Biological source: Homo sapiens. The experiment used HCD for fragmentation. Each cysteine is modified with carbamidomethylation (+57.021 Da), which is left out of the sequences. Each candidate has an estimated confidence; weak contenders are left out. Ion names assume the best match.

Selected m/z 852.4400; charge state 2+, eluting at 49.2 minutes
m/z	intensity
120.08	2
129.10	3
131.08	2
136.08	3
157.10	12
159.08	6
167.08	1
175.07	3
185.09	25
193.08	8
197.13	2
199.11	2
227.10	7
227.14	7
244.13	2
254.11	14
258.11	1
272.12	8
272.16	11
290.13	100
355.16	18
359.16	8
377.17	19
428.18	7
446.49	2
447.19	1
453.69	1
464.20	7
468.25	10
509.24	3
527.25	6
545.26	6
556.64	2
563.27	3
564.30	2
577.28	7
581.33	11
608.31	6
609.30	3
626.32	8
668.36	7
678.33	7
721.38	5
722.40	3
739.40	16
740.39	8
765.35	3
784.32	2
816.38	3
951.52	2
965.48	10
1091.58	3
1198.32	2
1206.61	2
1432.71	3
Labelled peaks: y2 +SS at 193.08, y3 +P at 290.13, y4 +S at 377.17, y5 +S at 464.20, y6 +L at 577.28, y7 +T at 678.33, y8 +S at 765.35, y10 +IS at 965.48, y12 +QI at 1206.61, y14 +PE at 1432.71, b2 +SA at 159.08, b3 +I at 272.16, b6 +PEQ at 626.32, b7 +I at 739.40, y2-H2O at 175.07, y3-H2O at 272.12, y4-H2O at 359.16, b6-H2O at 608.31, b6-NH3 at 609.30, b7-H2O at 721.38, a2 at 131.08, internal SP-CO at 157.10, internal SP-H2O at 167.08, internal SP at 185.09, internal PE-CO at 199.11, internal PE at 227.10, internal EQ at 258.11, internal PEQ at 355.16, internal IPEQ at 468.25, internal PEQII at 581.33, internal PEQIIS at 668.36
Proposed peptide: SAIPEQIISSTLSSPSS (prob. 0.99)
Modifications: none | Molecular formula: C72H122N18O29 | Calculated monoisotopic mass: 1702.8625 Da | Precursor error: +1.7 ppm | Bond coverage: 12 of 16 | Residues whose order the peaks leave open: S1-A2, P4-E5, I8-S9